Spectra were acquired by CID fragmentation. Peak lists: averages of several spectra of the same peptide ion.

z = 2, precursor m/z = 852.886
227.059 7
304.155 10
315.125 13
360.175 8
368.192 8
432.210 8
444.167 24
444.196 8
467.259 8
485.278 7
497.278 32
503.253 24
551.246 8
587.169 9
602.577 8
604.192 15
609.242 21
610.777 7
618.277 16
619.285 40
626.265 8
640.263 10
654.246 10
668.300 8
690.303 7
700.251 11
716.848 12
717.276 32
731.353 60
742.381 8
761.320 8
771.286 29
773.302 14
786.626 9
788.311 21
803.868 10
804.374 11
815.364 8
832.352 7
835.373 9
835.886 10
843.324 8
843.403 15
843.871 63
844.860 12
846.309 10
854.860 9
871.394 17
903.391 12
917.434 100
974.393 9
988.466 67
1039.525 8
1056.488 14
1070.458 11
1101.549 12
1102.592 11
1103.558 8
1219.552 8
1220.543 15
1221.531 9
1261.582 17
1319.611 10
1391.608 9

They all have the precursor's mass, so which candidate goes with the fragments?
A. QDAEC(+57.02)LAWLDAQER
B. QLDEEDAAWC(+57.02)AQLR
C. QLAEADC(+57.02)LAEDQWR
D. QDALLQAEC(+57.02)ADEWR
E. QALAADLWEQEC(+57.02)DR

(A)
Ion types: b and y; matched: 15 for A, 1 for B, 3 for C, 2 for D and 0 for E.

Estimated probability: 99%
Annotated peaks:
b2-NH3 227.059
y2 304.155
b3 315.125
y3 432.210
b4 444.167
y4 503.253
b5-NH3 587.169
b5 604.192
y5 618.277
b6-NH3 700.251
b6 717.276
y6 731.353
b7-NH3 771.286
b7 788.311
parent-H2O²⁺ 843.871
y7 917.434
b8 974.393
y8 988.466
b9-NH3 1070.458
y9 1101.549
y10 1261.582